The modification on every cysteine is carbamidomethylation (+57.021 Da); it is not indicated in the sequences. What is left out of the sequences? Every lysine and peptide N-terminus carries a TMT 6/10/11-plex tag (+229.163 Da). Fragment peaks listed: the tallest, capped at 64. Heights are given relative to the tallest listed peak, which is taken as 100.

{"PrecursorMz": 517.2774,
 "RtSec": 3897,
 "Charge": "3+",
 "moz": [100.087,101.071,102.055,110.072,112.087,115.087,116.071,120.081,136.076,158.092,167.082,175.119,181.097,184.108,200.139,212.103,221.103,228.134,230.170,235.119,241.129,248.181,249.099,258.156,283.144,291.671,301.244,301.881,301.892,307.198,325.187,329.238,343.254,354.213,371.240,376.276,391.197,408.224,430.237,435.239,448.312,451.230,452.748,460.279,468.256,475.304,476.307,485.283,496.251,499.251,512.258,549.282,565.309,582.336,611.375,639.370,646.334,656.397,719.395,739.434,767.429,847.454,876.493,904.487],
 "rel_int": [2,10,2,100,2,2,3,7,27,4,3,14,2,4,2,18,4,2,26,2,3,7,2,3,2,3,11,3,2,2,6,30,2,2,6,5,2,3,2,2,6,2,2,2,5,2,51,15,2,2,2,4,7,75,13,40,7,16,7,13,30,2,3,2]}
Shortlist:
- VFYQHPNLM[+15.9949]R (prob. 99%)
Mods: oxidation on M9 | Calculated mass: 1548.8074 Da | Explained intensity: 85% | Bond coverage: 8 of 9 | Stretches of unproven order: L8-M9
Matched peaks: 110.072 is immonium H, 582.336 is y5-CH4SO, 476.307 is b2, 639.370 is b3, 329.238 is b1, 767.429 is b4, 136.076 is immonium Y, 230.170 is tag ion, 212.103 is int(PN), 485.283 is y4-CH4SO, 175.119 is y1, 611.375 is a3, 739.434 is a4, 301.244 is a1, 101.071 is immonium Q, 719.395 is y6-CH4SO, 120.081 is immonium F, 646.334 is y5, 325.187 is int(PNL), 371.240 is y3-CH4SO, 448.312 is a2, 158.092 is y1-NH3, 549.282 is y4, 184.108 is int(PN-CO), 258.156 is y2-CH4SO, 876.493 is a5, 904.487 is b5, 112.087 is immonium R-NH3, 235.119 is int(HP), 847.454 is y7-CH4SO, 452.748 is b5++, 200.139 is int(NL-CO), 228.134 is int(NL), 435.239 is y3

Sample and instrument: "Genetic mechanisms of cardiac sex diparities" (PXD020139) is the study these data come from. The sample was obtained from Mus musculus. Experimental condition: material: heart; mixed conditions: sexes and strains or genotypes in one TMT set; fraction: 3. The proteins underwent trypsin digestion. These are HCD spectra acquired on Q Exactive HF.